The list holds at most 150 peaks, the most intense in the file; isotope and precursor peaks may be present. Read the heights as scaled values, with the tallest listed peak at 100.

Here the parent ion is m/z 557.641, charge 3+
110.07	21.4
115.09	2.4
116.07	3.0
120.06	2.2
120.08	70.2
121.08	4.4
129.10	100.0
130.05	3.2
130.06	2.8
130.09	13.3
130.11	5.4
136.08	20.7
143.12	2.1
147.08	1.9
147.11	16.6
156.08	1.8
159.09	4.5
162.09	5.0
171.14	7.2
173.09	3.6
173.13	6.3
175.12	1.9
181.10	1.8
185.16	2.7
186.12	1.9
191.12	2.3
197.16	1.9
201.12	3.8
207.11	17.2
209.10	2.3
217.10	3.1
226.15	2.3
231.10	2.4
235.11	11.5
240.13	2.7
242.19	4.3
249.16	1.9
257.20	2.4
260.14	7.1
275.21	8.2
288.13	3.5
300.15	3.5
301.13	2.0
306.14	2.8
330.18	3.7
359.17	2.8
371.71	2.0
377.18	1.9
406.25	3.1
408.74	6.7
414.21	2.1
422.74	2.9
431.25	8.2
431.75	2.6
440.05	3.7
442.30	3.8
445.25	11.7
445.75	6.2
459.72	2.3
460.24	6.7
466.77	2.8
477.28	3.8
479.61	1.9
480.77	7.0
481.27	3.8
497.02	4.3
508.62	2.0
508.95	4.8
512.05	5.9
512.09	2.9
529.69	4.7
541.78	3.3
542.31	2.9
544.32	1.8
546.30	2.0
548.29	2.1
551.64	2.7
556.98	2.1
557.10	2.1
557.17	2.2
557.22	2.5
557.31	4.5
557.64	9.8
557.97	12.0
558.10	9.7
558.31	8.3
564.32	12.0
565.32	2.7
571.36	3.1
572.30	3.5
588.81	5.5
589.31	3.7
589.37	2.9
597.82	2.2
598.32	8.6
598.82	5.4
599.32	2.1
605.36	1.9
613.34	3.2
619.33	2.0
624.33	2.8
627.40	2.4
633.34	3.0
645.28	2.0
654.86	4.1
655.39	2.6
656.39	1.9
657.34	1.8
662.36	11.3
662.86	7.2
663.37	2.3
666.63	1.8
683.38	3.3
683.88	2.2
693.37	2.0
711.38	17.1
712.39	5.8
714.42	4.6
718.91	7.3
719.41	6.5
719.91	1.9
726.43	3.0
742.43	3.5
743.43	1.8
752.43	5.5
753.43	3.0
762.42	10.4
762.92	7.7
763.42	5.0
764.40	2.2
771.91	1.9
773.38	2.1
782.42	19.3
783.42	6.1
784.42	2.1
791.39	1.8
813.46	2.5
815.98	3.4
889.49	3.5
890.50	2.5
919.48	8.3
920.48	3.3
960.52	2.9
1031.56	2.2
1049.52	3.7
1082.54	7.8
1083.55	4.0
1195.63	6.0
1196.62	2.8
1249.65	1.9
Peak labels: 147.11 = y1 +K; 275.21 = y2 +K; 406.25 = y3 +M; 477.28 = y4 +A; 564.32 = y5 +S; 711.38 = y6 +F; 782.42 = y7 +A; 919.48 = y8 +H; 460.24 = y8^2; 1082.54 = y9 +Y; 541.78 = y9^2; 1195.63 = y10 +L; 598.32 = y10^2; 662.36 = y11^2 +K; 718.91 = y12^2 +L; 479.61 = y12^3; 762.42 = y13^2 +S; 508.62 = y13^3; 235.11 = b2 +FS; 589.37 = b5 +LKL; 752.43 = b6 +Y; 889.49 = b7 +H; 445.25 = b7^2; 960.52 = b8 +A; 480.77 = b8^2; 597.82 = b10^2 +FS; 633.34 = b11^2 +A; 129.10 = y1-18; 130.09 = y1-17; 257.20 = y2-18; 546.30 = y5-18; 693.37 = y6-18; 764.40 = y7-18; 217.10 = b2-18; 330.18 = b3-18; 571.36 = b5-18; 588.81 = b10-18^2; 624.33 = b11-18^2; 207.11 = a2; 551.64 = precursor-18^3; 557.64 = precursor^3; 173.13 = int(SL-28); 201.12 = int(SL); 209.10 = int(HA); 242.19 = int(LK); 260.14 = int(MK); 288.13 = int(AFS-18); 301.13 = int(YH); 306.14 = int(AFS); 377.18 = int(AFSA); 414.21 = int(LYH); 442.30 = int(SLKL); 110.07 = immonium H; 120.08 = immonium F; 136.08 = immonium Y; 121.08 = immonium F M+1; 445.75 = b7^2 M+1; 481.27 = b8^2 M+1; 557.97 = precursor^3 M+1; 558.31 = precursor^3 M+2; 565.32 = y5 M+1; 589.31 = b10-18^2 M+1; 598.82 = y10^2 M+1; 599.32 = y10^2 M+2; 662.86 = y11^2 M+1; 663.37 = y11^2 M+2; 712.39 = y6 M+1; 719.41 = y12^2 M+1; 753.43 = b6 M+1; 762.92 = y13^2 M+1; 763.42 = y13^2 M+2; 783.42 = y7 M+1; 784.42 = y7 M+2; 890.50 = b7 M+1; 920.48 = y8 M+1; 1083.55 = y9 M+1; 1196.62 = y10 M+1
Ranked matches:
#1 FSLKLYHAFSAMKK [0.99]
Formula: C80H123N19O18S; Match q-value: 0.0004; Observed mass: 1669.901 Da

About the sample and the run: Organism of origin: Homo sapiens. Recorded for this sample: material: tumor tissue; clinical group: clear cell renal cell carcinoma; extract: HLA class II peptides (Tü39 and L243 immunoprecipitation). Protease: none. Note that the data were acquired on LTQ Orbitrap with HCD fragmentation.